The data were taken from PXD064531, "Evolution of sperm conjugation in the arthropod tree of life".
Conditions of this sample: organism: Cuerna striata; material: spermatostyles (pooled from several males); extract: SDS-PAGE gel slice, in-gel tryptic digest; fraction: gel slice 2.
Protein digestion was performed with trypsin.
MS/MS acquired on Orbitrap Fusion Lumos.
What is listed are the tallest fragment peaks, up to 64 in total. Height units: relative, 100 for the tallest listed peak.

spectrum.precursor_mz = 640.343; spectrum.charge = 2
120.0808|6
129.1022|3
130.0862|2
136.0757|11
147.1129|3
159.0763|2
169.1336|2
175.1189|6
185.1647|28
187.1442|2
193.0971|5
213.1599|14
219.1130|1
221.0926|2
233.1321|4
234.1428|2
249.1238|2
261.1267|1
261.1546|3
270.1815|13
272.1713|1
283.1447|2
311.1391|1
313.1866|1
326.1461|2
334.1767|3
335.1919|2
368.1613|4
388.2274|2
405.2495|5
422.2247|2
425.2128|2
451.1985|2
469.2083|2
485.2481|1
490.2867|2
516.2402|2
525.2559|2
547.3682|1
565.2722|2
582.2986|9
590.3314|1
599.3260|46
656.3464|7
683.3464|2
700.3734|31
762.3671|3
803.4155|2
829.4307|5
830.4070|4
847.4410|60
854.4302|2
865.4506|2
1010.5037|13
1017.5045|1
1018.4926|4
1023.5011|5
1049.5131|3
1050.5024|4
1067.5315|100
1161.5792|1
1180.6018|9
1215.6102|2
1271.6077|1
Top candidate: VLGYFTPNNVR
Confidence: 0.99
Molecular formula: C59H90N16O16
Theoretical neutral mass: 1278.6721 Da
Cleavages seen: 8 of 10
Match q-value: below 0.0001
Observed mass: 1278.671 Da
Peak assignments:
120.0808 → imm(F)
136.0757 → imm(Y)
175.1189 → y1
185.1647 → a2
193.0971 → GY-CO internal
213.1599 → b2
221.0926 → GY internal
249.1238 → FT internal
270.1815 → b3
283.1447 → YF-CO internal
311.1391 → YF internal
326.1461 → PNN internal
334.1767 → LGY internal
368.1613 → GYF internal
388.2274 → y3
425.2128 → PNNV internal
469.2083 → GYFT internal
485.2481 → y4-NH3
582.2986 → y5-NH3
599.3260 → y5
683.3464 → y6-NH3
700.3734 → y6
829.4307 → y7-H2O
847.4410 → y7
1010.5037 → y8
1049.5131 → y9-H2O
1050.5024 → y9-NH3
1067.5315 → y9
1180.6018 → y10